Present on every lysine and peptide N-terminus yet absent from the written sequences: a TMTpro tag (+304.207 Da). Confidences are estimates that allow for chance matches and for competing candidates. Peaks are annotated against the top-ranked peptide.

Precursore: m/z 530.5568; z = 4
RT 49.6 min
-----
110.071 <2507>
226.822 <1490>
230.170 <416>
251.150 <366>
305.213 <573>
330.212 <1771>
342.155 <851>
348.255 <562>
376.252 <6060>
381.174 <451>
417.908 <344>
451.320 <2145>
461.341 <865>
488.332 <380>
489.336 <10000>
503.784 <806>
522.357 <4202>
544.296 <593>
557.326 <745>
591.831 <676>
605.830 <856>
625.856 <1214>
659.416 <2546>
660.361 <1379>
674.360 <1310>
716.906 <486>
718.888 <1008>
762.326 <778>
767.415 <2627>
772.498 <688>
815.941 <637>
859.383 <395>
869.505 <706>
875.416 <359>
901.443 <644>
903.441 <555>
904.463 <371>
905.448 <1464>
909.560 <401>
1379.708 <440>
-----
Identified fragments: 451.320 (y1) | 522.357 (y2) | 659.416 (y3) | 330.212 (y3^2+) | 772.498 (y4) | 909.560 (y5) | 557.326 (y7^2+) | 625.856 (y8^2+) | 718.888 (y10^2+) | 767.415 (y11^2+) | 815.941 (y12^2+) | 544.296 (y12^3+) | 376.252 (b1) | 489.336 (b2) | 869.505 (b6) | 503.784 (b7^2+) | 605.830 (b9^2+) | 674.360 (b10^2+) | 348.255 (a1) | 461.341 (a2) | 251.150 (internal-HI) | 342.155 (internal-HGF) | 381.174 (internal-PPGE) | 110.071 (imm(H)) | 305.213 (tag ion)
Assignment: ALPPGEHGFHIHAK
P(correct): 99%
PTMs: only the fixed ones | Theoretical neutral mass: 2118.1984 Da | Precursor error: -0.1 ppm | Bonds covered: 11 of 13 | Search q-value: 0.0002 | Neutral mass: 2118.198 Da | Stretches of unproven order: G5-E6, G8-F9

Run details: The proteins were cleaved with trypsin. Data were collected on Orbitrap Fusion Lumos.